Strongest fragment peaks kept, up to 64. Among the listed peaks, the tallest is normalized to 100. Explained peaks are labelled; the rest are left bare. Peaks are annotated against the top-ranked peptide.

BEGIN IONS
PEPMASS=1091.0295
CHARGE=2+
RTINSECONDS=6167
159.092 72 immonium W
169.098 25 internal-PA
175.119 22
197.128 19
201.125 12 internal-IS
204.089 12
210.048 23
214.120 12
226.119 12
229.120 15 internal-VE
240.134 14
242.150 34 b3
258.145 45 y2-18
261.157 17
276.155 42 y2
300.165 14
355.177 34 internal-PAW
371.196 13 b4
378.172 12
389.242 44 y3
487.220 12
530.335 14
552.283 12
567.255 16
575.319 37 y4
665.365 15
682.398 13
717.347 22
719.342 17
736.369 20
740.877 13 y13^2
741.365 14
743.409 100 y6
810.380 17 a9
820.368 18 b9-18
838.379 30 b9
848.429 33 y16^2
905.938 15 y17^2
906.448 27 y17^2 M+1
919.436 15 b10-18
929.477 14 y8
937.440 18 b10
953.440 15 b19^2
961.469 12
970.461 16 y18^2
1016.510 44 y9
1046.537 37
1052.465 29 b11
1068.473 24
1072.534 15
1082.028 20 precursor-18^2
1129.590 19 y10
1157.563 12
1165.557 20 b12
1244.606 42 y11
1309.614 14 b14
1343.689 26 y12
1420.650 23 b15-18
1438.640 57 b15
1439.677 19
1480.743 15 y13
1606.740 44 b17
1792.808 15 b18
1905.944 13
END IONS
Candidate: AAVEN(+0.98)GASHVDISGEPAWIEK
Probability correct: 0.98
Also possible: none
Calculated monoisotopic mass: 2180.0386 Da; Precursor mass error: +2.7 ppm; Species: Caenorhabditis elegans

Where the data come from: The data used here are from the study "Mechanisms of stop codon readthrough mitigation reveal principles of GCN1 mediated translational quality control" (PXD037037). Organisms in this study: Caenorhabditis elegans and Homo sapiens. Proteins were proteolysed with trypsin. For these measurements the instrument was Q Exactive HF and fragmentation was done by HCD.